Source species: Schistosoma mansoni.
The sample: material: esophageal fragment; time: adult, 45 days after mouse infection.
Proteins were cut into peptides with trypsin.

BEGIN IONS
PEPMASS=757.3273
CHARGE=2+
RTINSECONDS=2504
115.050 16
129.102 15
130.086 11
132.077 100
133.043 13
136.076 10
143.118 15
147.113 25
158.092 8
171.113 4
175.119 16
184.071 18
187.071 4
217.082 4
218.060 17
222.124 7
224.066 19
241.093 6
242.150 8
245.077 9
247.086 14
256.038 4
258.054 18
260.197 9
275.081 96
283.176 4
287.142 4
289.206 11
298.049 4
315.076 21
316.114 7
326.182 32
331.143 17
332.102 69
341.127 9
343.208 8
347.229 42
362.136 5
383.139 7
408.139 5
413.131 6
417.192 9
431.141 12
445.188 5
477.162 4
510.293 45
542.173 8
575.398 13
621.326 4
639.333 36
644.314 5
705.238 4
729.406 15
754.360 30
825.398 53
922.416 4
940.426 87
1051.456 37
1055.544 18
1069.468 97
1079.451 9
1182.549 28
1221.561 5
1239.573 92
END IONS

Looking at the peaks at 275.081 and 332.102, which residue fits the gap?
gap=57.021; residue=glycine (G); residue mass=57.021

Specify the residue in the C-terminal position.
Lysine, written K.

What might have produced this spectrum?
* NC[+57.0215]GLEDADEYSIK [0.99]

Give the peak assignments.
129.102 (y1-H2O); 130.086 (y1-NH3); 133.043 (imm(C(cam))); 136.076 (imm(Y)); 143.118 (internal-GL-CO); 147.113 (y1); 171.113 (internal-GL); 187.071 (internal-DA); 217.082 (internal-ED-CO); 218.060 (internal-C[+57.0215]G); 245.077 (internal-ED); 247.086 (a2); 258.054 (b2-NH3); 260.197 (y2); 275.081 (b2); 315.076 (b3-NH3); 316.114 (internal-EDA); 331.143 (internal-C[+57.0215]GL); 332.102 (b3); 347.229 (y3); 408.139 (internal-DEY); 417.192 (a4); 431.141 (internal-EDAD); 445.188 (b4); 510.293 (y4); 621.326 (y5-H2O); 639.333 (y5); 754.360 (y6); 825.398 (y7); 922.416 (y8-H2O); 940.426 (y8); 1051.456 (y9-H2O); 1069.468 (y9); 1182.549 (y10); 1221.561 (y11-H2O); 1239.573 (y11)

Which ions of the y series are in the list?
y1, y2, y3, y4, y5, y6, y7, y8, y9, y10 and y11.